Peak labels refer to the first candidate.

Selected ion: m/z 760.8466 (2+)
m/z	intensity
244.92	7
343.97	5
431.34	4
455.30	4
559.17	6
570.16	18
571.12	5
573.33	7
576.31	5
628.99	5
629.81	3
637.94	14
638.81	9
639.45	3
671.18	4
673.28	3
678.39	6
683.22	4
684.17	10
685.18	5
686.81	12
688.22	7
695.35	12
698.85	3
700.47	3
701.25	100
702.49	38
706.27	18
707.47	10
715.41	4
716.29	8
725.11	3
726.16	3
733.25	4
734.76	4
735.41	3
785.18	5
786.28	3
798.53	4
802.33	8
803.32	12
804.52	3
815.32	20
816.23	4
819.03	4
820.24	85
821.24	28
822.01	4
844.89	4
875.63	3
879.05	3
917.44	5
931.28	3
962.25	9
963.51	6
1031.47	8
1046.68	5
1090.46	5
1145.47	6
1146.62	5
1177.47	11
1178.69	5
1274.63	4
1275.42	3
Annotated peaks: 701.25 y6, 815.32 y7 +N, 962.25 y8 +F, 1090.46 y9 +K, 1177.47 y10 +S, 244.92 b2 +DE, 343.97 b3 +V, 559.17 b5 +SK, 706.27 b6 +F, 820.24 b7 +N, 917.44 b8 +P, 1031.47 b9 +N, 1145.47 b10 +N, 1274.63 b11 +E, 637.94 b11++, 695.35 b12++ +D, 683.22 y6-H2O, 684.17 y6-NH3, 688.22 b6-H2O, 802.33 b7-H2O, 803.32 b7-NH3, 685.18 y6-NH3 13C, 707.47 b6 13C, 804.52 b7-NH3 13C, 816.23 y7 13C, 821.24 b7 13C, 1146.62 b10 13C
Best match: DEVSKFNPNNEDL 99%
Mods: none; Calculated mass: 1519.6791 Da; Error: -0.3 ppm; Backbone bonds with an ion: 11 of 12; Taxon: Schizosaccharomyces pombe; Observed mass: 1519.679 Da; Stretches of unproven order: D1-E2

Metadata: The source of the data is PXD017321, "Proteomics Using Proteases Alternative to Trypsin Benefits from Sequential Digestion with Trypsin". The specimen is from Schizosaccharomyces pombe OY26. Recorded for this sample: strain: oy26; material: whole cell lysate; extract: in-gel digest with AspN. Enzyme used for proteolysis: Asp-N. The fragmentation method was CID, and the measurements were made on LTQ Orbitrap Elite. Fragment masses are of low resolution, good to about 0.5 m/z.